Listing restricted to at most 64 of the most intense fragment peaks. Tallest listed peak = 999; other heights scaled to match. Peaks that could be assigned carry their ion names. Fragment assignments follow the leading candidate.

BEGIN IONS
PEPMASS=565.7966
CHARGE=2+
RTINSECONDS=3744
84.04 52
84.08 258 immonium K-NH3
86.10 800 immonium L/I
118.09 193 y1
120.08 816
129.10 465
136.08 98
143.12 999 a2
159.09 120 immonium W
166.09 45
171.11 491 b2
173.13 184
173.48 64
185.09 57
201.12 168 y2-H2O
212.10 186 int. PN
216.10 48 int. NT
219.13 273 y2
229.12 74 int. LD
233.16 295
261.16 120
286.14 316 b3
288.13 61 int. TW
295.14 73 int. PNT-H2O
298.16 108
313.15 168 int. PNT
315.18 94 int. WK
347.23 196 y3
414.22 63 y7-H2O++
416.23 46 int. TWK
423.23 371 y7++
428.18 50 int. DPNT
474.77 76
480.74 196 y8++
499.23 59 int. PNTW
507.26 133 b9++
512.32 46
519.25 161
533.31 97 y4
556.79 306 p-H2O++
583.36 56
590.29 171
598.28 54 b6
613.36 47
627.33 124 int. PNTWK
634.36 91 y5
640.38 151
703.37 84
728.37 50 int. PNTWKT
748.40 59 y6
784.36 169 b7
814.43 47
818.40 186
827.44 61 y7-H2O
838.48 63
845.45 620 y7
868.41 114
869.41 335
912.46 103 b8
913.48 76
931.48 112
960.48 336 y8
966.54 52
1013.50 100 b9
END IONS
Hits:
1. GLDPNTWKTV: 99%
Mods: none
Elemental formula: C51H79N13O16
Calculated mass: 1129.5768 Da
Precursor error: +1.7 ppm
Intensity explained: 65%
Cleavages seen: 8 of 9
From protein: Phosphatidylinositol transfer protein beta isoform (PITPNB, P48739)
Position in protein: 127-136
Organism: Homo sapiens
Precursor neutral mass: 1129.579 Da
Likely co-fragmented peptide: SLIDLAGSERA, charge 2, m/z 566.30; its peaks: y5 519.25, y6 590.29, b6 613.36, y7 703.37, y8 818.40, y9 931.48

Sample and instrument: The sample was sourced from Homo sapiens. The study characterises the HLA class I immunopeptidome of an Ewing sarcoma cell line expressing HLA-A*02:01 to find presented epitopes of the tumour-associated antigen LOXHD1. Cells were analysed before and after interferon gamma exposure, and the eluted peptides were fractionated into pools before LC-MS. Sample conditions: run type: fraction series; strain: SK-N-MC expressing HLA-A*02:01; material: cells; health: Ewing sarcoma; treatment: interferon gamma; dose: 100 IU/mL; time: 24 h; extract: HLA class I peptides (bb7.2 immunoprecipitation); fraction: 10. Sample preparation did not include digestion with a protease. MS2 spectra: HCD, acquired on Orbitrap Fusion.